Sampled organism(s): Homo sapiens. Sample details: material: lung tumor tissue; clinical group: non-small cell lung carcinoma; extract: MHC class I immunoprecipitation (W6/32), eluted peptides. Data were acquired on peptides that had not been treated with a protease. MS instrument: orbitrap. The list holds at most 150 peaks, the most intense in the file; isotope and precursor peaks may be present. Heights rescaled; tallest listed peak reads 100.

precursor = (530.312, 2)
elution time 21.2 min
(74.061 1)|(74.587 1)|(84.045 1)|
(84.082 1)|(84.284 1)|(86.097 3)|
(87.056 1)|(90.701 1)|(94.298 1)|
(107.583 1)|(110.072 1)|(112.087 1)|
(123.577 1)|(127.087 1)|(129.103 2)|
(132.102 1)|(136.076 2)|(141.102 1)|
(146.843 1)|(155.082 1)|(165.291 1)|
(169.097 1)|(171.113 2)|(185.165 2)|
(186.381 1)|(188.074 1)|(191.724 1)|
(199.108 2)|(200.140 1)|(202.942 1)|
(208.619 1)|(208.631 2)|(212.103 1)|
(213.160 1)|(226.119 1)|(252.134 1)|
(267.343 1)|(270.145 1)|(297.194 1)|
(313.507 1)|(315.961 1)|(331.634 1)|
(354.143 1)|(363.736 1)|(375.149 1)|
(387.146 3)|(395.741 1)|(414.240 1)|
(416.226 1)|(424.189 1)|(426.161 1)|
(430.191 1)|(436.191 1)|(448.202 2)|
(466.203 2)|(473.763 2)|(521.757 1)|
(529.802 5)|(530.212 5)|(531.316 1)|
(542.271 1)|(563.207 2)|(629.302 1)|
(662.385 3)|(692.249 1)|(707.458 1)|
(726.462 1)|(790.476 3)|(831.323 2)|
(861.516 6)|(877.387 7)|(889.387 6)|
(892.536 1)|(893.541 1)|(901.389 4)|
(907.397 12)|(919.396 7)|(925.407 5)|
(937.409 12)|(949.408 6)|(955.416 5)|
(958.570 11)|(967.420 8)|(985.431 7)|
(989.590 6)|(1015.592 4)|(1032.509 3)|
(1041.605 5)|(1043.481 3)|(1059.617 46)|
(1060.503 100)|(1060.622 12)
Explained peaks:
1059.617 prec
1060.622 prec M+1
958.570 y9
861.516 y8
86.097 immonium L/I
790.476 y7
662.385 y6
199.108 b2
171.113 a2
414.240 b8^2
84.082 immonium K-17
270.145 b3
132.102 y1
395.741 y7^2
252.134 b3-18
112.087 immonium R-17
74.061 a1
Leading candidate: TPAKARTTTL (confidence 0.90)
Chemical formula: C45H82N14O15
Calculated monoisotopic mass: 1058.6084 Da
Matched intensity: 27%
Protein's organism: Homo sapiens
Measured neutral mass: 1058.609 Da